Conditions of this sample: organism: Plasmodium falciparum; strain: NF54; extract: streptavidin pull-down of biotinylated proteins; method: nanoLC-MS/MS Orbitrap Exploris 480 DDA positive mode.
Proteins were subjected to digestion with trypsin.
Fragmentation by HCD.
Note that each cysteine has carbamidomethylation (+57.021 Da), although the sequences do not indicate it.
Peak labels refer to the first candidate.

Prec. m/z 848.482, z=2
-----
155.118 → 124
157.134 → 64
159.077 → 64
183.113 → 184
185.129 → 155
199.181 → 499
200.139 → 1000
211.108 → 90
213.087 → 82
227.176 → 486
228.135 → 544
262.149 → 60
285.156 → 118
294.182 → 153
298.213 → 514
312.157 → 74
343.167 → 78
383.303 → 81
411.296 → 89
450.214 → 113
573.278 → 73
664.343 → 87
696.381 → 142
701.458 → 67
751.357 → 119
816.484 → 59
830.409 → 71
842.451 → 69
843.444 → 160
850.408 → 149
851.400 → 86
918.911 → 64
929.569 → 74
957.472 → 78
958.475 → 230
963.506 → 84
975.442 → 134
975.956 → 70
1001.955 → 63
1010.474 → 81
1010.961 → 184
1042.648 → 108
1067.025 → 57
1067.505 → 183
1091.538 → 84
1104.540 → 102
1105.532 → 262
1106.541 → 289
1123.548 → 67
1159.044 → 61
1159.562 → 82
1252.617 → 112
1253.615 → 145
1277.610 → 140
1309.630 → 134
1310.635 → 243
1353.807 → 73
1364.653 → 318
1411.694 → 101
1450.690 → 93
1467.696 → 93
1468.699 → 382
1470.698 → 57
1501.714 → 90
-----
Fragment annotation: {"y6+": 701.46, "y7+ +D": 816.48, "y8+ +I": 929.57, "y9+ +I": 1042.65, "y12+ +PDV": 1353.81, "b2+ +LN": 228.14, "b2-NH3+": 211.11, "a2+": 200.14, "int PDV": 312.16}
Candidate: LNDPDVIIDTINLIK (90%)
Chemical formula: C76H130N18O25; Calculated mass: 1694.9455 Da; Bond coverage: 6 of 14; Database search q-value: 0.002; Precursor neutral mass: 1694.949 Da